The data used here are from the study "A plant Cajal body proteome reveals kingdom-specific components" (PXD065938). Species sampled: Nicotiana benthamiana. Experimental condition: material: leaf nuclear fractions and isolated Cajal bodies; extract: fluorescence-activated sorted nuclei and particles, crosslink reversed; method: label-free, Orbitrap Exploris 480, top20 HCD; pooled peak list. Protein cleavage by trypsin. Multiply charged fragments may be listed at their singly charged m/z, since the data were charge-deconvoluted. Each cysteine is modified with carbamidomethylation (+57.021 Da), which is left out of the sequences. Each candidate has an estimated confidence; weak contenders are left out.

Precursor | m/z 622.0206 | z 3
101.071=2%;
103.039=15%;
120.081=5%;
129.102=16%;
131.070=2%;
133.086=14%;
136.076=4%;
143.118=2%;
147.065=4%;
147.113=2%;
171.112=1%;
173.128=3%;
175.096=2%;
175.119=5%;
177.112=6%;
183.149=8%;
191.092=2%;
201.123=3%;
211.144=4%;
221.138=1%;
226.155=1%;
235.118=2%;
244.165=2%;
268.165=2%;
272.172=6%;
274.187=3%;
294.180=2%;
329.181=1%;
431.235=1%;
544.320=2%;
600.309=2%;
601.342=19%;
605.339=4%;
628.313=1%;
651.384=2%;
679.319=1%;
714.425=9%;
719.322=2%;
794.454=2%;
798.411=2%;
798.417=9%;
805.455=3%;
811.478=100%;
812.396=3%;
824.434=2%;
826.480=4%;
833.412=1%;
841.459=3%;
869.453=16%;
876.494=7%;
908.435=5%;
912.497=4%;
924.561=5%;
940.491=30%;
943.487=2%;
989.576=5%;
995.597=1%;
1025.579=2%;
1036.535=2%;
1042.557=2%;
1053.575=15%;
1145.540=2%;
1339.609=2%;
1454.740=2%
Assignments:
175.119,y1
431.235,y3
544.320,y4
601.342,y5
714.425,y6
811.478,y7
924.561,y8
995.597,y9
226.155,b2
651.384,b6
798.417,b7
869.453,b8
940.491,b9
1053.575,b10
794.454,y7-NH3
805.455,b8-CH4SO
876.494,b9-CH4SO
989.576,b10-CH4SO
841.459,a8
912.497,a9
1025.579,a10
143.118,int LG-CO
171.112,int LG
183.149,int PI-CO
211.144,int PI
268.165,int PLG
628.313,int PIQM[Oxidation]AA
101.071,immonium Q
Proposed peptides:
1. KPSPIQM[Oxidation]AAIPLGLQQR: 99%
Monoisotopic mass: 1863.0400 Da
Intensity explained: 66%
Bond coverage: 11 of 16
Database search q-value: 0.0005
Measured neutral mass: 1863.040 Da